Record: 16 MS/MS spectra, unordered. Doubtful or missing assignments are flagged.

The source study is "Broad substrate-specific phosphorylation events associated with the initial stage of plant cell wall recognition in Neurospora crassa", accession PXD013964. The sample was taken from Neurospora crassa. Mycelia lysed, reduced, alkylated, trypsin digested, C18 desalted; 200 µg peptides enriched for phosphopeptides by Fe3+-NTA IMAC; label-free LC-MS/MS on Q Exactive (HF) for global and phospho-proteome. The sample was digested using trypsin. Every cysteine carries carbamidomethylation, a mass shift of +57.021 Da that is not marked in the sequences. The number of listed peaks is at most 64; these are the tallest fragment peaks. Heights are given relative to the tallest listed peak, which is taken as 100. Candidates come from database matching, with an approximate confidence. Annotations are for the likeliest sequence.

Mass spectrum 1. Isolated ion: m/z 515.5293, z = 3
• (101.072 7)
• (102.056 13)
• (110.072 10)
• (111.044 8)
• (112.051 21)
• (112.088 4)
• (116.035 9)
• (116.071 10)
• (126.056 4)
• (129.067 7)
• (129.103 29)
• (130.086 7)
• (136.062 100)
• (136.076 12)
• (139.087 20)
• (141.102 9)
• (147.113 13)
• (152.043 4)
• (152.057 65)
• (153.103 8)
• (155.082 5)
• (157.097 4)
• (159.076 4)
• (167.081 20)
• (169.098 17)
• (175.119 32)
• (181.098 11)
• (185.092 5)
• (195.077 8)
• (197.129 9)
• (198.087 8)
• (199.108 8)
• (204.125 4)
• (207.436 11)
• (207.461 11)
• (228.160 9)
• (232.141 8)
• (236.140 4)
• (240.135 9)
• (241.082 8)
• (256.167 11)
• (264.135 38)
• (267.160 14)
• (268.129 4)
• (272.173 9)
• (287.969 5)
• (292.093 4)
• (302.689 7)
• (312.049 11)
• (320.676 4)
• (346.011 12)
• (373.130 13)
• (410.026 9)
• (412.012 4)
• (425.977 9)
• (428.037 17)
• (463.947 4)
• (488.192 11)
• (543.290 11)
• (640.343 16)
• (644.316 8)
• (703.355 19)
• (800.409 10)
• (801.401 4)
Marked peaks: nothing assigned
Hits: unassigned

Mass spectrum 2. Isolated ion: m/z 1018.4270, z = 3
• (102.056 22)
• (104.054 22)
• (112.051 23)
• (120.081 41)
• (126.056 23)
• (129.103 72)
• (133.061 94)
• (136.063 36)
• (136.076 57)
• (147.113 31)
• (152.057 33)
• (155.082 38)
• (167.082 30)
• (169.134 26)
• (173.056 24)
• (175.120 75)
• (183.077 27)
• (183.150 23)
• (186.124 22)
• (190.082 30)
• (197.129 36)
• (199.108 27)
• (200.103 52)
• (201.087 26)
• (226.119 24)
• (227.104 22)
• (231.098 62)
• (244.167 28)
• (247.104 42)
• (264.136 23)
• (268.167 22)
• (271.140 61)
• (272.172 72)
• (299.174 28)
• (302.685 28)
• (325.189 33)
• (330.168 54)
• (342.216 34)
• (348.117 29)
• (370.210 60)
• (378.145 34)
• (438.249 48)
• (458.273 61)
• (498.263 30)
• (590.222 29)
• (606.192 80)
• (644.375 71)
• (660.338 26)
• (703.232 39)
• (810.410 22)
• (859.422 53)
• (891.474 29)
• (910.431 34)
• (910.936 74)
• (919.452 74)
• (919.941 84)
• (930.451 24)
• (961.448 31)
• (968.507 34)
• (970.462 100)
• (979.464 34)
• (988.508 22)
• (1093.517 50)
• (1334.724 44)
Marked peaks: nothing assigned
Hits: no reliable match

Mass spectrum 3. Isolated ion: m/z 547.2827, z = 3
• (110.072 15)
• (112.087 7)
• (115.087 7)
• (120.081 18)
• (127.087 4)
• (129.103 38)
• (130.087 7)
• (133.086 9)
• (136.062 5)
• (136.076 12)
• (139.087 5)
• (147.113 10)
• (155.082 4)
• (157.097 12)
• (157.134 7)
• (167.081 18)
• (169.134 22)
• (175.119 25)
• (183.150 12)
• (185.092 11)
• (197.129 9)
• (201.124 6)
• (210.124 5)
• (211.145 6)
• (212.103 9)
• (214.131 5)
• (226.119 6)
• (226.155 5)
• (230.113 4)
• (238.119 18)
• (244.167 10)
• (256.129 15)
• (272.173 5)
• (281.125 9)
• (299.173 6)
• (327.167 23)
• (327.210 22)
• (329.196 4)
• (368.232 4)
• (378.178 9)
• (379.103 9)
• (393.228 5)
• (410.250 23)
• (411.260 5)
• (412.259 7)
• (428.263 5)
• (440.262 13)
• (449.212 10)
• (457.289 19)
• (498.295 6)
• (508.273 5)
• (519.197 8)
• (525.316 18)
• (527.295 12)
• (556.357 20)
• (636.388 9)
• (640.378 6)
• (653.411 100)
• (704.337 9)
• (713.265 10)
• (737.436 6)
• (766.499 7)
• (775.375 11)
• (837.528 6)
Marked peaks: nothing assigned
Hits: no peptide assigned

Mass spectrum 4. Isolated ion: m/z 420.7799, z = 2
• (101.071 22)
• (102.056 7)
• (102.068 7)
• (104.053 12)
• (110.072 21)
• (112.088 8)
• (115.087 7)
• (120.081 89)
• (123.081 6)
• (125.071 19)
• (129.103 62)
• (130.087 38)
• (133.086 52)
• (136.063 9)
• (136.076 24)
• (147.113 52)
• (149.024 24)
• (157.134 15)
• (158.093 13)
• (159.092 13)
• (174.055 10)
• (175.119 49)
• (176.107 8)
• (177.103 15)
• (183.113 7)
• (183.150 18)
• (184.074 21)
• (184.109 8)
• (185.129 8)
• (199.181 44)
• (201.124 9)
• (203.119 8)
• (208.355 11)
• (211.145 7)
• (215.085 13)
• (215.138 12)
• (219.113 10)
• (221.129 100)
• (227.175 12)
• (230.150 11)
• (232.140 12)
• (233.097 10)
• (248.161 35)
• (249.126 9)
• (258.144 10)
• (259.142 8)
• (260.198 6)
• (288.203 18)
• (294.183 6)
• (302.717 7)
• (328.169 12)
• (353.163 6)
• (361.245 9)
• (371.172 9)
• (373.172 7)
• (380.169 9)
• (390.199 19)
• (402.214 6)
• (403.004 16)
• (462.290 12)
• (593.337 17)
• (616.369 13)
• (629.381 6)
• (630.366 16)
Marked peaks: nothing assigned
Hits: none found

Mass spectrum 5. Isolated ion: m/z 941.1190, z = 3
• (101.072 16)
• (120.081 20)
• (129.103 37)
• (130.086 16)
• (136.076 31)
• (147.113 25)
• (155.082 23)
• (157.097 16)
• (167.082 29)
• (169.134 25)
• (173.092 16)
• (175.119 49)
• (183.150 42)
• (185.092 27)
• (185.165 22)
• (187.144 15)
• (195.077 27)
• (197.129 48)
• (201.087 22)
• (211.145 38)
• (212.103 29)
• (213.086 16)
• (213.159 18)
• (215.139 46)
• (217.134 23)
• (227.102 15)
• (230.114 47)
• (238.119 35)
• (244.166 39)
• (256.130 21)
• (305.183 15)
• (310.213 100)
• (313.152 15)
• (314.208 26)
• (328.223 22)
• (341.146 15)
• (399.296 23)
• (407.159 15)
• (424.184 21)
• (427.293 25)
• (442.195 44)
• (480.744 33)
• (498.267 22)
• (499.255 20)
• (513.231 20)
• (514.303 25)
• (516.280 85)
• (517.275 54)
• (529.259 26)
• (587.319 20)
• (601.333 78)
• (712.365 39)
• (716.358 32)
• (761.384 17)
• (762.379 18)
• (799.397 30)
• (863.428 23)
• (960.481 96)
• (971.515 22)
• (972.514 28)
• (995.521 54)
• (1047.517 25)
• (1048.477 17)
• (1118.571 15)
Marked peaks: nothing assigned
Hits: unidentified

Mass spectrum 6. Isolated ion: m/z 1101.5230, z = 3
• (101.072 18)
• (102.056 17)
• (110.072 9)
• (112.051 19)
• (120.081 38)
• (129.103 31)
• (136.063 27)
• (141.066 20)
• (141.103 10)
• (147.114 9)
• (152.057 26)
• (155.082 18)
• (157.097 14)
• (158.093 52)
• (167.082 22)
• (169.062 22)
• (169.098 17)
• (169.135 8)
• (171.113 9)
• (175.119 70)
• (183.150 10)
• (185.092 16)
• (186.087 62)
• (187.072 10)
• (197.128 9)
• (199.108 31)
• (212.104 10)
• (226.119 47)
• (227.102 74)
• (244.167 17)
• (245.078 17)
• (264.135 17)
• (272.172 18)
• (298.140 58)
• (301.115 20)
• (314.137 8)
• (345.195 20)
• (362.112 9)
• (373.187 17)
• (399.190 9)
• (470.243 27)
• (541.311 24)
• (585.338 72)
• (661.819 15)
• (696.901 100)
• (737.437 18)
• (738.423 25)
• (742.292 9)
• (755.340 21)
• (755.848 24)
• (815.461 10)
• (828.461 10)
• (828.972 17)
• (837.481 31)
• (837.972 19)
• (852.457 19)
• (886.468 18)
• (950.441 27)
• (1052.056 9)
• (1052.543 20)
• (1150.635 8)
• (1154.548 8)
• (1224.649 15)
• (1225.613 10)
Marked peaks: nothing assigned
Hits: unidentified

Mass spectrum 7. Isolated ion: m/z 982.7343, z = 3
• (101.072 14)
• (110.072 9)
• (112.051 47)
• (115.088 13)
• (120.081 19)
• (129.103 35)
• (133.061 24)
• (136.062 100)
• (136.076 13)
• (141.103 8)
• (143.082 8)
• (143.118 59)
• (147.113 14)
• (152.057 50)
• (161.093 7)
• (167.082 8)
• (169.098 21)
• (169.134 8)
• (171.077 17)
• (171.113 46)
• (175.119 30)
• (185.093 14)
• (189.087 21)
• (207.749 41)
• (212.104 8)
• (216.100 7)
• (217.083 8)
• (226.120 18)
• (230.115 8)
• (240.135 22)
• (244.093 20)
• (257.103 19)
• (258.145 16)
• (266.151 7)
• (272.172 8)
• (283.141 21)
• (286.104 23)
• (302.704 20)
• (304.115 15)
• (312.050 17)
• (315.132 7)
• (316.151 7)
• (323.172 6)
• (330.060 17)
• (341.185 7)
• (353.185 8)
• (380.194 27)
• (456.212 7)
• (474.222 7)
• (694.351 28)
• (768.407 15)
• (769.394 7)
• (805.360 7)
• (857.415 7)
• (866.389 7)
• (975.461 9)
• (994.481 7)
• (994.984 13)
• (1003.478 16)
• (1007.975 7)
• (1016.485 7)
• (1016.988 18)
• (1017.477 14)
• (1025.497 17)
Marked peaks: nothing assigned
Hits: unknown

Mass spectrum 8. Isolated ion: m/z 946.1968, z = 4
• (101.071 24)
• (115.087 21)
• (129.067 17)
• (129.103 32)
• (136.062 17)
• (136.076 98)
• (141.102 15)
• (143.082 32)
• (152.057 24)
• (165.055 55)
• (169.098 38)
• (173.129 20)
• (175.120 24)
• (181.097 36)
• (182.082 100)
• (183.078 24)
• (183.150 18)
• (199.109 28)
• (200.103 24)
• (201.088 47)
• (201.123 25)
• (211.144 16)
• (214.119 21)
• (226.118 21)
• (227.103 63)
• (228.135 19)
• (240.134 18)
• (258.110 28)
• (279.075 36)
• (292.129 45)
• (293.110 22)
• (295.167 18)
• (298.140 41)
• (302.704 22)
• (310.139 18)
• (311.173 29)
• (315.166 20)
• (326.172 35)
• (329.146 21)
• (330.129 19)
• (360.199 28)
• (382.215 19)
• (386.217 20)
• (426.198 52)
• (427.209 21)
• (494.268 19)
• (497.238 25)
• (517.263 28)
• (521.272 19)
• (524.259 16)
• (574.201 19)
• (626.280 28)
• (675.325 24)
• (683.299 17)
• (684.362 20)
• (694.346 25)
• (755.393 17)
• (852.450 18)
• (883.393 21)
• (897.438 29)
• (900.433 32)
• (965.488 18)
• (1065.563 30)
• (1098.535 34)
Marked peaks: nothing assigned
Hits: no peptide assigned

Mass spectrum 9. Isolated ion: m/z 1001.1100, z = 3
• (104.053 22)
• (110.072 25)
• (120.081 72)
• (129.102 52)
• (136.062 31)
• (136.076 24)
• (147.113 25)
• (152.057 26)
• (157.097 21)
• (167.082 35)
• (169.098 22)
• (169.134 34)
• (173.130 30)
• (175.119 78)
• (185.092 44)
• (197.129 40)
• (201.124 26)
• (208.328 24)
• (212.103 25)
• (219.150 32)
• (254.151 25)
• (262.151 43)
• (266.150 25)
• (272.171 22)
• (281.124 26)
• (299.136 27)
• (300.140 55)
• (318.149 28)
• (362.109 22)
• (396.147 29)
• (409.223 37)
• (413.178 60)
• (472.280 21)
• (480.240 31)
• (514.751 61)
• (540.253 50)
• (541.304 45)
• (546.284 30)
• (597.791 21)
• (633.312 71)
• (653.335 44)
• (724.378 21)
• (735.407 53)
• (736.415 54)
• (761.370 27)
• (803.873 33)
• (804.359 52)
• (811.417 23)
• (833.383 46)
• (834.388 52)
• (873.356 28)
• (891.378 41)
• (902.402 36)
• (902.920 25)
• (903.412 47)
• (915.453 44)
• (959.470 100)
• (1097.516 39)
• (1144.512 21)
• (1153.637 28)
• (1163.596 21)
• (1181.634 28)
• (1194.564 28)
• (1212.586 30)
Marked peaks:
175.119 y1
262.151 y2
409.223 y3
546.284 y4
633.312 y5
761.370 y6
959.470 y8
480.240 y8++
514.751 y9-H3PO4++
1212.586 y11-H3PO4
902.402 y16-H2O++
540.253 b5-H3PO4
653.335 b6-H3PO4
724.378 b7-H3PO4
891.378 b8-H2O
1181.634 b12-H3PO4
281.124 int PSN-H2O
299.136 int PSN
413.178 int PSNN
110.072 immonium H
120.081 immonium F
Hits:
#1 ERGNT[+79.9663]LASIASVPSNNPSS[+79.9663]PTQSHFSR, 60%
#2 ERGNTLAS[+79.9663]IASVPSNNPSS[+79.9663]PTQSHFSR, 25%
#3 ERGNT[+79.9663]LASIASVPSNNPS[+79.9663]SPTQSHFSR, 5%

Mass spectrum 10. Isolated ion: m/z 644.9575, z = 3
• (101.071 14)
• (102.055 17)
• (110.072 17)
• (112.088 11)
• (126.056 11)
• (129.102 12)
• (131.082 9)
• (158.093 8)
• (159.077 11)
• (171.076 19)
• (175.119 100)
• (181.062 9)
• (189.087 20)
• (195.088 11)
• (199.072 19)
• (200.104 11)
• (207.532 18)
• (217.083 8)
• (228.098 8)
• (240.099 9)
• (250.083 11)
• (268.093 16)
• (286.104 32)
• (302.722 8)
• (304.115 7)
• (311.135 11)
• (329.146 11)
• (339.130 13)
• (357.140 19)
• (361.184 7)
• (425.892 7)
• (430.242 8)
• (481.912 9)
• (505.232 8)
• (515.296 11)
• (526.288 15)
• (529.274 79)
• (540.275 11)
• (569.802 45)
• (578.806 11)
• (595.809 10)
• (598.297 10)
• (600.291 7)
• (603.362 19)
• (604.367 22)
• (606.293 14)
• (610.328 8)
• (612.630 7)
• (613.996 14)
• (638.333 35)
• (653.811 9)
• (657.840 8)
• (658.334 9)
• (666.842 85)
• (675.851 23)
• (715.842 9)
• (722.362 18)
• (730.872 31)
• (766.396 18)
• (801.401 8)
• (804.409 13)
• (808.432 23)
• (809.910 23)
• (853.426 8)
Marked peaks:
175.119 y1
361.184 y3
529.274 y5
217.083 b2
304.115 b3
158.093 y1-NH3
598.297 y6-H3PO4
808.432 y8-H3PO4
526.288 y10-H3PO4++
569.802 y11-H3PO4++
638.333 y12-H3PO4++
666.842 y13-H3PO4++
730.872 y14-H3PO4++
766.396 y15-H3PO4++
809.910 y16-H3PO4++
853.426 y17-H3PO4++
199.072 b2-H2O
286.104 b3-H2O
357.140 b4-H2O
505.232 b10-H2O++
653.811 b13-H3PO4++
102.055 a1
189.087 a2
131.082 int SA-CO
159.077 int SA
195.088 int GH
200.104 int AQ
101.071 immonium Q
110.072 immonium H
112.088 immonium R-NH3
Hits:
#1 ESSAQGHSSRPIS[+79.9663]PAADR, 95%
Matched intensity: 64%
Residues the ladder does not order: E1-S2, A4-S13, P14-A15, A16-D17

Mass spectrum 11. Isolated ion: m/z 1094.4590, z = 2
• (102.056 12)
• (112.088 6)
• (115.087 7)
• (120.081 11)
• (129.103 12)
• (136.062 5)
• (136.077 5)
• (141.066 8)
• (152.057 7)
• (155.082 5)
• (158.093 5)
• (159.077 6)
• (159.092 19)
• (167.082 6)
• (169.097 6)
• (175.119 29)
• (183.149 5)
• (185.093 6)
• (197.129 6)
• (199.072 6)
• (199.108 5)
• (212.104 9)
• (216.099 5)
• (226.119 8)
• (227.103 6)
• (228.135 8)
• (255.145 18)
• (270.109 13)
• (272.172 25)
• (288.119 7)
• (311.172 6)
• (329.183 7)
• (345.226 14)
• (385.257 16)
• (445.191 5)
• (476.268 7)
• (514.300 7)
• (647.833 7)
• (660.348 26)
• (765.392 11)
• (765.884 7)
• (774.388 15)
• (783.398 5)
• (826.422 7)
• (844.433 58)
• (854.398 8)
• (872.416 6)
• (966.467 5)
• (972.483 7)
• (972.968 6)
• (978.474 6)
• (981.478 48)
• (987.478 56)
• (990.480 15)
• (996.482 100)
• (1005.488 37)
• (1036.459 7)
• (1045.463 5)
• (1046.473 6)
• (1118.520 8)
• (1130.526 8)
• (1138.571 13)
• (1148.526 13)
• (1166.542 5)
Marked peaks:
175.119 y1
272.172 y2
476.268 y4
660.348 y6
844.433 y8
445.191 b3
158.093 y1-NH3
255.145 y2-NH3
826.422 y8-H2O
1138.571 y11-H3PO4
647.833 y12-H3PO4++
854.398 b7-H3PO4
1045.463 precursor-H3PO4++
112.088 immonium R-NH3
120.081 immonium F
159.092 immonium W
Hits:
#1 [-17.0265]-QFWPSS[+79.9663]RPQS[+79.9663]PSPSGFPR, 55%
#2 [-17.0265]-QFWPS[+79.9663]SRPQS[+79.9663]PSPSGFPR, 30%

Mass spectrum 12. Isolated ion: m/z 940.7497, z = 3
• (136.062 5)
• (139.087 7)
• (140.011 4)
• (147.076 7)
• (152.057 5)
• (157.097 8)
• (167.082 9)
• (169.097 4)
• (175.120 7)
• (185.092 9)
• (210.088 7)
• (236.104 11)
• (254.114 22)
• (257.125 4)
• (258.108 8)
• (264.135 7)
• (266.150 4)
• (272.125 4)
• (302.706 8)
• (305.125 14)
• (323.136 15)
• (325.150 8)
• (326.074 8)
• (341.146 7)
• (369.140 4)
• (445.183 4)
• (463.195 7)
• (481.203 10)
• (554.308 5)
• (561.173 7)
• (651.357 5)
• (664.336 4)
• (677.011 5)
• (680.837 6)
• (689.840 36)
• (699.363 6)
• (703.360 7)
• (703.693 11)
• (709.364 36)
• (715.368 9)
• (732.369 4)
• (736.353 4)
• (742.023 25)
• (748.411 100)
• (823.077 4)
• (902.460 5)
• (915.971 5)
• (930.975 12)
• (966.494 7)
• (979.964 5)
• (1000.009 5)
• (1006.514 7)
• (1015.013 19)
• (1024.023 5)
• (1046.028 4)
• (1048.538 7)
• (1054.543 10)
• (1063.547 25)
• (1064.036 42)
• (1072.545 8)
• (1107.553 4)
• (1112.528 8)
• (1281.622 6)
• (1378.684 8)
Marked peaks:
175.120 y1
554.308 y6
651.357 y7
748.411 y8
979.964 y21++
1112.528 y24++
326.074 b3
902.460 y20-H3PO4++
930.975 y21-H3PO4++
966.494 y22-H3PO4++
1015.013 y23-H3PO4++
1063.547 y24-H3PO4++
325.150 b4-H3PO4
254.114 int PSS-H2O
266.150 int PPA
272.125 int PSS
Hits:
#1 ASS[+79.9663]PSSPPAGGSTGVSSARPSS[+79.9663]PPPPGGAR, 20%
#2 ASS[+79.9663]PSSPPAGGS[+79.9663]TGVSSARPSSPPPPGGAR, 10%
#3 ASS[+79.9663]PSSPPAGGSTGVS[+79.9663]SARPSSPPPPGGAR, 10%
#4 ASS[+79.9663]PSSPPAGGSTGVSS[+79.9663]ARPSSPPPPGGAR, 5%

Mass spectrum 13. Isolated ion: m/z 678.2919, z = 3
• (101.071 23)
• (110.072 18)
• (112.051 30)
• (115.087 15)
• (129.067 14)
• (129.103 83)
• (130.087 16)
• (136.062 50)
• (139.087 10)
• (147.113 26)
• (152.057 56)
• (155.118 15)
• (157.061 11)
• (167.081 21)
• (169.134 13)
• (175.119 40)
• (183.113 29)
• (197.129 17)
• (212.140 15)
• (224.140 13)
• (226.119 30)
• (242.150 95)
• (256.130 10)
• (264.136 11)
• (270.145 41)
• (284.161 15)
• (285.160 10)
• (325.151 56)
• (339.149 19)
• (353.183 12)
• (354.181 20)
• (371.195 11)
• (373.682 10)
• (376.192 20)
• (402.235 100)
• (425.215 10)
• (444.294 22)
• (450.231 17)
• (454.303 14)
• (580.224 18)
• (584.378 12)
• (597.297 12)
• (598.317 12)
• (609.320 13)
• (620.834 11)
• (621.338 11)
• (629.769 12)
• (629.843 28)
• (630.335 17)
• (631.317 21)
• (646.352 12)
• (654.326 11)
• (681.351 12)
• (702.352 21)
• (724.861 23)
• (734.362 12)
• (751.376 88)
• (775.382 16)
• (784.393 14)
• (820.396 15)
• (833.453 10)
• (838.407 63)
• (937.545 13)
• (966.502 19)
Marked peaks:
175.119 y1
450.231 y4
597.297 y5
654.326 y6
751.376 y7
376.192 y7++
838.407 y8
966.502 y9
820.396 y8-H2O
784.393 y16-H3PO4++
157.061 b2-H3PO4
270.145 b3-H3PO4
371.195 b4-H3PO4
Hits:
#1 SS[+79.9663]LTS[+79.9663]GSSSIKSPGFSTSR, 25%
#2 S[+79.9663]SLTS[+79.9663]GSSSIKSPGFSTSR, 20%
#3 SS[+79.9663]LTSGS[+79.9663]SSIKSPGFSTSR, 15%
#4 S[+79.9663]SLTSGS[+79.9663]SSIKSPGFSTSR, 10%

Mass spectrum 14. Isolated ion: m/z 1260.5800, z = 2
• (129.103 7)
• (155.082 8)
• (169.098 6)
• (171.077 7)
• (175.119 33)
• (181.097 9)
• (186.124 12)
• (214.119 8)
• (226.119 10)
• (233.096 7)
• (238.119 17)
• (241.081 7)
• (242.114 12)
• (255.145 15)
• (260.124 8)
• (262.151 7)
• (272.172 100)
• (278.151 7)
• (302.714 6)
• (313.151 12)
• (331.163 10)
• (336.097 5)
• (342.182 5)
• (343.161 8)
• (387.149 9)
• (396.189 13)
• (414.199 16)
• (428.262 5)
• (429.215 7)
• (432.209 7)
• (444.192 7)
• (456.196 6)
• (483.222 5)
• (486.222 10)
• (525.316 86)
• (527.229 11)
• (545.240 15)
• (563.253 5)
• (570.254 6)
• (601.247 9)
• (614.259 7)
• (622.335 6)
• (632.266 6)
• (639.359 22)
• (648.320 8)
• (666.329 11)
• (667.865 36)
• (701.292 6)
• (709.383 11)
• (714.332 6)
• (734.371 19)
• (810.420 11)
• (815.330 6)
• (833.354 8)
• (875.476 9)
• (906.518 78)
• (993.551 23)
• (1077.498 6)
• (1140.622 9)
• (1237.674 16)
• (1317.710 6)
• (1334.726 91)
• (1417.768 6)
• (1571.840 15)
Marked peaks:
175.119 y1
272.172 y2
428.262 y4
525.316 y5
639.359 y6
906.518 y9
993.551 y10
1140.622 y11
1237.674 y12
1334.726 y13
667.865 y13++
260.124 b3
331.163 b4
432.209 b5
563.253 b6
255.145 y2-NH3
622.335 y6-NH3
1317.710 y13-NH3
1417.768 y14-H3PO4
709.383 y14-H3PO4++
1571.840 y16-H3PO4
171.077 b2-H2O
242.114 b3-H2O
313.151 b4-H2O
414.199 b5-H2O
545.240 b6-H2O
632.266 b7-H2O
833.354 b9-H2O
155.082 int PG
233.096 int TM
336.097 int PGT[+79.9663]
342.182 int PPF
429.215 int PPFS
Hits:
#1 TSAATMSSNPGT[+79.9663]PPFSPGLNPGVPR, 95%
Matched intensity: 72%
Residues the ladder does not order: T1-A3, S7-T12, P17-L19, G22-V23

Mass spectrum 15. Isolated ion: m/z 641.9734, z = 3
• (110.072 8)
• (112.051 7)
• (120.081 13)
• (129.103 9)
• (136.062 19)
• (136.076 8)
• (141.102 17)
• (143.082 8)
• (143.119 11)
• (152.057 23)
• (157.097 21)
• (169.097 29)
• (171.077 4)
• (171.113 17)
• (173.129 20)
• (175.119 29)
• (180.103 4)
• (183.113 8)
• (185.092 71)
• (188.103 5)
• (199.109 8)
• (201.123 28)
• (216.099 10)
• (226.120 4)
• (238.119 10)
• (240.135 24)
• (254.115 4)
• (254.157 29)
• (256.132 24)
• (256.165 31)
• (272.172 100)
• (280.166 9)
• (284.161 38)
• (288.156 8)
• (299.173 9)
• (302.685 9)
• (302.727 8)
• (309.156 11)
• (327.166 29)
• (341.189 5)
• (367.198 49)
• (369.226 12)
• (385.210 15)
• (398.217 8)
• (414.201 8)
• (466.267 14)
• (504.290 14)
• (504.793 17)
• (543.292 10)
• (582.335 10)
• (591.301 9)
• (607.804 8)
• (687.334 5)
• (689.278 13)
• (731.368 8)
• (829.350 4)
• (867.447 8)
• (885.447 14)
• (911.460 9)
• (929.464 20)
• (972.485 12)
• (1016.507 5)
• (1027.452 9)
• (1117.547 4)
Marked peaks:
175.119 y1
272.172 y2
829.350 y7
1027.452 y9
185.092 b2
284.161 b3
385.210 b4
341.189 y3-H3PO4
543.292 y5-H3PO4
731.368 y7-H3PO4
929.464 y9-H3PO4
1016.507 y10-H3PO4
367.198 b4-H2O
466.267 b5-H2O
157.097 a2
256.165 a3
141.102 int PA-CO
143.082 int AA
143.119 int AV-CO
169.097 int PA
171.113 int AV
173.129 int VT-CO
183.113 int VT-H2O
199.109 int PT
201.123 int VT
238.119 int SPA-H2O
240.135 int PAA
256.132 int SPA
288.156 int TVS
327.166 int SPAA
Hits:
#1 [+42.0106]-AAVTVSPAASPTSTTTS[+79.9663]PR, 90%
#2 [+42.0106]-AAVTVSPAASPTSTT[+79.9663]TSPR, 5%
Matched intensity: 66%
Residues the ladder does not order: A1-A2, V5-S10, P11-T12, S13-S17

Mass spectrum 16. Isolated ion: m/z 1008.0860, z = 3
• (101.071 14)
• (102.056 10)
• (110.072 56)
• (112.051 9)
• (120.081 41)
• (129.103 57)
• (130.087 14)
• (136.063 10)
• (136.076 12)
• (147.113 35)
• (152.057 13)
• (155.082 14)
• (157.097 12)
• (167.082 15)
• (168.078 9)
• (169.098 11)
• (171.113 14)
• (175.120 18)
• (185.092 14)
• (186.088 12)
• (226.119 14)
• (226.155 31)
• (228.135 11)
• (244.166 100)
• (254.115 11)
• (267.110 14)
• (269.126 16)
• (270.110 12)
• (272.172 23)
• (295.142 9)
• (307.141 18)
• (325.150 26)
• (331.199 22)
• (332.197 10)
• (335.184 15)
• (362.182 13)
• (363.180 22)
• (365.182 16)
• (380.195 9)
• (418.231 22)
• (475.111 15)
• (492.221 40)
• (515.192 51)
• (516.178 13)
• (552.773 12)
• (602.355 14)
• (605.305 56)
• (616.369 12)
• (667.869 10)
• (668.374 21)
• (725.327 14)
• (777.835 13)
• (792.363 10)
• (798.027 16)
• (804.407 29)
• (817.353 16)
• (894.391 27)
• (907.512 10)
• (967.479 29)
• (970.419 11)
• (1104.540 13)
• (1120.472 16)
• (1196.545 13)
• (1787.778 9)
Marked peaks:
147.113 y1
244.166 y2
331.199 y3
418.231 y4
602.355 y6
804.407 y8
967.479 y9
1104.540 y10
552.773 y10++
725.327 y13++
186.088 b2
129.103 y1-H2O
130.087 y1-NH3
226.155 y2-H2O
157.097 y3-H2O++
817.353 y15-H3PO4++
1787.778 y17-H3PO4
894.391 y17-H3PO4++
1196.545 y23-H3PO4++
168.078 b2-H2O
269.126 b3-H2O
270.110 b3-NH3
515.192 b5-H2O
516.178 b5-NH3
1120.472 b11-NH3
101.071 a1
155.082 int PG
167.082 int SP-H2O
185.092 int SP
226.119 int PGA
267.110 int HE
362.182 int HEL-H2O
363.180 int PGAH
380.195 int HEL
492.221 int PGAHE
605.305 int PGAHEL
102.056 immonium E
110.072 immonium H
136.076 immonium Y
Hits:
#1 QGTMDPGAHELPGS[+79.9663]DTEDHYSDAISSPK, 80%
#2 QGTMDPGAHELPGSDT[+79.9663]EDHYSDAISSPK, 10%